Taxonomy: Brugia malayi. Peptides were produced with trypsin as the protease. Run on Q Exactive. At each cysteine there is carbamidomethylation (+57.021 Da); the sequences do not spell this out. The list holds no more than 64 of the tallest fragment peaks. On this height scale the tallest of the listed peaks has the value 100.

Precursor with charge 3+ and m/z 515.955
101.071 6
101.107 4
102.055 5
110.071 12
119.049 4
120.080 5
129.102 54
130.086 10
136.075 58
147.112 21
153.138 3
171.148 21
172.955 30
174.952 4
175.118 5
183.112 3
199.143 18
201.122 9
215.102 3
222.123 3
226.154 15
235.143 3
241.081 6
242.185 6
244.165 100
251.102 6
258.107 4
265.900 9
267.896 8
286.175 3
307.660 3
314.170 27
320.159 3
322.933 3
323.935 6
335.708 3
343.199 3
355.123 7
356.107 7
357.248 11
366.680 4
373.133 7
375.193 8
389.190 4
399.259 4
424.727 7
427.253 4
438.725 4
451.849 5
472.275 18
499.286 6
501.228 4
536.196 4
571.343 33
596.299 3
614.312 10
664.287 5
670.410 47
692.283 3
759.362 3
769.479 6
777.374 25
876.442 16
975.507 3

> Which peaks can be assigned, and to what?
101.071 = imm Q, 101.107 = imm K, 102.055 = imm E, 129.102 = y1-H2O, 130.086 = y1-NH3, 136.075 = imm Y, 147.112 = y1, 171.148 = internal-VV-CO, 199.143 = internal-VV, 215.102 = internal-VD, 226.154 = y2-H2O, 242.185 = b2, 244.165 = y2, 258.107 = internal-QE, 286.175 = y5(2+), 307.660 = b5(2+), 314.170 = internal-VVD, 335.708 = y6(2+), 355.123 = internal-QED-H2O, 357.248 = y3, 373.133 = internal-QED, 389.190 = b6(2+), 427.253 = internal-VVDI, 438.725 = b7(2+), 472.275 = y4, 499.286 = b4, 501.228 = internal-KQED, 536.196 = internal-QEDY, 571.343 = y5, 596.299 = b5-H2O, 614.312 = b5, 670.410 = y6, 759.362 = b6-H2O, 769.479 = y7, 777.374 = b6, 876.442 = b7, 975.507 = b8

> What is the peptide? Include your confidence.
  LKQEDYVVVDIPK (prob. 99%)

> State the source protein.
BMA-MEV-1 (bma-mev-1, A0A0K0JJQ0), residues 175 to 187.

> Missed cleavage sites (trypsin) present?
Missed cleavages: 1; C-terminal to K2.

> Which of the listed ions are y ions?
y1, y2, y3, y4, y5, y6 and y7.